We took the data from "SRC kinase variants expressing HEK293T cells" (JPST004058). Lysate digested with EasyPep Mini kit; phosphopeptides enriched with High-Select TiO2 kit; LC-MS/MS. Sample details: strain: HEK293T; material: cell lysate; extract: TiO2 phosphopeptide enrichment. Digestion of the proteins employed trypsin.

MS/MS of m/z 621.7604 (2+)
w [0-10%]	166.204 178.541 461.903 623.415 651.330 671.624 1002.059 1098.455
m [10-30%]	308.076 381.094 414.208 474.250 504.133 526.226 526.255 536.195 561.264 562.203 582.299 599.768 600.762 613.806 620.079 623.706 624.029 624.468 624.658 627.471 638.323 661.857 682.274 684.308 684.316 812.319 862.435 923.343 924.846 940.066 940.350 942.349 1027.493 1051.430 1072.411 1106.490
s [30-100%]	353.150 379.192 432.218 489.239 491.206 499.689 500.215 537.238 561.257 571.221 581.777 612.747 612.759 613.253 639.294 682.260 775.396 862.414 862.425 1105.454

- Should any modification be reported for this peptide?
  Yes, the following: phosphorylation on Y2.

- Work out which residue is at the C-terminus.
  R (arginine).

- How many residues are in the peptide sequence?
  Peptide length = 9 residues.

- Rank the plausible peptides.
    HY(ph)STLEEQR [99%]

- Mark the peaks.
  379.192 -> y6-H2O²⁺ | 381.094 -> b2 | 414.208 -> y3-H2O | 432.218 -> y3 | 561.264 -> y4 | 612.759 -> p-H2O²⁺ | 613.253 -> p-NH3²⁺ | 682.260 -> b5 | 775.396 -> y6 | 862.425 -> y7 | 940.350 -> b7 | 1105.454 -> y8

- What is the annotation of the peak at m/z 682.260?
  The ion observed at m/z 682.260 is b5. It represents the first 5 residues (HYSTL), charge 1+.

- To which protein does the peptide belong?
  Golgin subfamily A member 1 (GOLGA1, Q92805), residues 236 to 244.

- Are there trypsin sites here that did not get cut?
  It has none.

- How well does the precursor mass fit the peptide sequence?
  Calculation gives m/z 621.7612, hence an error of -1.2 ppm.